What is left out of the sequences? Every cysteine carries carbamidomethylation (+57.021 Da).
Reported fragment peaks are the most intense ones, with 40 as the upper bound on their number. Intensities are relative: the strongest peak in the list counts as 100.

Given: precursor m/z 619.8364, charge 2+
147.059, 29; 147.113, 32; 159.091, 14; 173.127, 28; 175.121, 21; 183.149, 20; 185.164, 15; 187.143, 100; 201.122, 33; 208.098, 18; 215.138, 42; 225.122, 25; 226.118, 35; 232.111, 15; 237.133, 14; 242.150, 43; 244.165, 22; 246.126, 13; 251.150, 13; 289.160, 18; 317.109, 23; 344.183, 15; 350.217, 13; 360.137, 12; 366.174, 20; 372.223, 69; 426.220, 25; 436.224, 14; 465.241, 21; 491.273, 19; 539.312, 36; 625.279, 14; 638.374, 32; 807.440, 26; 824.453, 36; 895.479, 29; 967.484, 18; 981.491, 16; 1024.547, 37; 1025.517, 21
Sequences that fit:
1. TLEAWVIHGGR (prob. 0.99)
Calculated mass: 1237.6568 Da
Error: +1.2 ppm
Share of listed intensity explained: 44%
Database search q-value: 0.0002
Protein match: ADP-ribosyl cyclase/cyclic ADP-ribose hydrolase 1 (CD38, P28907)
Residues: 237-247
Protein's organism: Homo sapiens
Precursor neutral mass: 1237.658 Da
Peptide ends: one end was not made by the enzyme
Order taken from the database: T1-L2
Annotation:
147.059, 29 <?>; 147.113, 32 <?>; 159.091, 14 <W immonium>; 173.127, 28 <?>; 175.121, 21 <y1>; 183.149, 20 <?>; 185.164, 15 <?>; 187.143, 100 <a2>; 201.122, 33 <?>; 208.098, 18 <?>; 215.138, 42 <b2>; 225.122, 25 <?>; 226.118, 35 <?>; 232.111, 15 <?>; 237.133, 14 <?>; 242.150, 43 <?>; 244.165, 22 <?>; 246.126, 13 <?>; 251.150, 13 <int. IH>; 289.160, 18 <y3>; 317.109, 23 <?>; 344.183, 15 <b3>; 350.217, 13 <int. VIH>; 360.137, 12 <?>; 366.174, 20 <?>; 372.223, 69 <?>; 426.220, 25 <y4>; 436.224, 14 <?>; 465.241, 21 <?>; 491.273, 19 <?>; 539.312, 36 <y5>; 625.279, 14 <?>; 638.374, 32 <y6>; 807.440, 26 <y7-17>; 824.453, 36 <y7>; 895.479, 29 <y8>; 967.484, 18 <?>; 981.491, 16 <?>; 1024.547, 37 <y9>; 1025.517, 21 <?>

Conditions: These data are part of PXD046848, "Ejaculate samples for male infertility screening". The sample comes from Homo sapiens. Recorded for this sample: material: seminal plasma; clinical group: healthy normozoospermic fertile. Protein cleavage by trypsin. Recorded on Q Exactive HF.